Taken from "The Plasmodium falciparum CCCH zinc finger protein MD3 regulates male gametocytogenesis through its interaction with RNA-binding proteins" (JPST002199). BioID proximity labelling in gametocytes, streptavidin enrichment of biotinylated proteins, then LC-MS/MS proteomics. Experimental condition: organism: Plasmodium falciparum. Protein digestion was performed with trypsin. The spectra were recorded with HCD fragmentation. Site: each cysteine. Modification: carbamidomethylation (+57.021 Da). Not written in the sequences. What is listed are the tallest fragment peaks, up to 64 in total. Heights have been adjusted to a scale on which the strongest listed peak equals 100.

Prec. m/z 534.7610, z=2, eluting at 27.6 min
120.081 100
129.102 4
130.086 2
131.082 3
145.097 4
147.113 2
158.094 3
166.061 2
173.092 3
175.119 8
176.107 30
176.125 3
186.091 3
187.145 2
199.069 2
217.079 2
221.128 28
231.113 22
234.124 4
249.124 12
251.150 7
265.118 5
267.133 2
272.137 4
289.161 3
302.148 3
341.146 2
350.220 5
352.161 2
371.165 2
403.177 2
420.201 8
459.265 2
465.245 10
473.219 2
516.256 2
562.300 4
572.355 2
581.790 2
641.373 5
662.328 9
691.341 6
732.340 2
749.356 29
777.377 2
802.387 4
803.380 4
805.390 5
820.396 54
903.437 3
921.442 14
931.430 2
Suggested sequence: FTASELMNR
Conf.: 99%
PTMs: none; Molecular formula: C45H73N13O15S; Precursor neutral mass: 1067.507 Da; Order not shown by the fragments: E5-L6
Ions assigned: {"imm. F": 120.081, "internal TA-CO": 145.097, "y1-NH3": 158.094, "internal TA": 173.092, "y1": 175.119, "internal SE-H2O": 199.069, "internal SE": 217.079, "a2": 221.128, "b2-H2O": 231.113, "b2": 249.124, "y2-NH3": 272.137, "y2": 289.161, "b3-H2O": 302.148, "y3-NH3": 403.177, "y3": 420.201, "y4-NH3": 516.256, "y5": 662.328, "y6-NH3": 732.340, "y6": 749.356, "y7-H2O": 802.387, "y7": 820.396, "y8-H2O": 903.437, "y8": 921.442}